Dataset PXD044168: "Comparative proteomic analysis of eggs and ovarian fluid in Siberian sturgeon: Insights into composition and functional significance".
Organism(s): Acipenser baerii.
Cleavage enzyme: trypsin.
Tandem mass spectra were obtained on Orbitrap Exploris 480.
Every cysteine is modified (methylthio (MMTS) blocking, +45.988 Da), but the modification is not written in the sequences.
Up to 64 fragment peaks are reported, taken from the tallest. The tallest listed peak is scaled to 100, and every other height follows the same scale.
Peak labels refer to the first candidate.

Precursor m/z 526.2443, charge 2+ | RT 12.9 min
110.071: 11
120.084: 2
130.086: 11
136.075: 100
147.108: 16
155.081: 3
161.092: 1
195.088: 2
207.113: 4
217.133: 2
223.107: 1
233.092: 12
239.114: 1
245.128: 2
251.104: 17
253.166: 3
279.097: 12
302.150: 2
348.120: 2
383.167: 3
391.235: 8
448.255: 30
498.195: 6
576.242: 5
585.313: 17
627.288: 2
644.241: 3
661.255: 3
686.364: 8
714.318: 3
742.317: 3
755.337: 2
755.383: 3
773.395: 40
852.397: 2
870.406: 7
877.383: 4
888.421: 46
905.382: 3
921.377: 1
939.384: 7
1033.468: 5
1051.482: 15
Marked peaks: 110.071 [immonium H], 120.084 [immonium F], 130.086 [y(1)-NH3+], 136.075 [immonium Y], 155.081 [GP internal], 195.088 [HG internal], 217.133 [PF-CO internal], 239.114 [TH internal], 245.128 [PF internal], 251.104 [a(2)+], 279.097 [b(2)+], 302.150 [GPF internal], 348.120 [b(3)-H2O+], 383.167 [STHG internal], 391.235 [y(3)+], 448.255 [y(4)+], 585.313 [y(5)+], 661.255 [b(6)+], 686.364 [y(6)+], 755.383 [y(7)-H2O+], 773.395 [y(7)+], 870.406 [y(8)-H2O+], 877.383 [a(8)+], 888.421 [y(8)+], 905.382 [b(8)+], 1051.482 [parent+]
Best match: YDSTHGPFK - confident
Modifications: none; Formula: C48H66N12O15; Precursor error: -2.9 ppm; Intensity explained: 82%; Bond coverage: 7 of 8; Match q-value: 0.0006; Neutral mass: 1050.474 Da; Order not fixed by the main ion series: P7-F8